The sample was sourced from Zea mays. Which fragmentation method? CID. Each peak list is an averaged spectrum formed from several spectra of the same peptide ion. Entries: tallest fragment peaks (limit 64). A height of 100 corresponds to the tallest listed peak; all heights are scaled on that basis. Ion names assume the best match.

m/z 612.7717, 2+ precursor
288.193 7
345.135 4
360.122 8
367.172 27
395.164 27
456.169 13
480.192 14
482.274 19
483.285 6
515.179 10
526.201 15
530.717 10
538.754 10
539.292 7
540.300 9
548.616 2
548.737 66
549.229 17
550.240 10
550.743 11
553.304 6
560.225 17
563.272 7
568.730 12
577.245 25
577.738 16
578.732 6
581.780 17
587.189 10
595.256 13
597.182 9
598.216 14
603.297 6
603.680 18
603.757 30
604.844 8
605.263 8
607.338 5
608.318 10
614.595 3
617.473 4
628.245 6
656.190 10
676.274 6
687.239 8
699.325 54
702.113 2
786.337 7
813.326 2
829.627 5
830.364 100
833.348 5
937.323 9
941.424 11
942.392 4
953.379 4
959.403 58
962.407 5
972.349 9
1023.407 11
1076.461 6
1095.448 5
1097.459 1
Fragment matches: 288.193 [y2], 367.172 [a4], 395.164 [b4], 482.274 [y4], 483.285 [y4 isotope], 526.201 [b5], 539.292 [y5], 548.737 [y9++], 549.229 [y9++ isotope], 568.730 [y10-NH3++], 577.245 [y10++], 577.738 [y10++ isotope], 603.757 [precursor-H2O++], 699.325 [y6], 813.326 [y7-NH3], 830.364 [y7], 937.323 [b9], 942.392 [y8-NH3], 959.403 [y8]
Putative peptide: AGHEMC[Carbamidomethyl]GGHIR
Conf.: firm
PTMs: carbamidomethylation on C6
Formula: C48H77N19O15S2
Calculated monoisotopic mass: 1223.5288 Da
Share of listed intensity explained: 58%
Order not fixed by the main ion series: G8-H9, I10-R11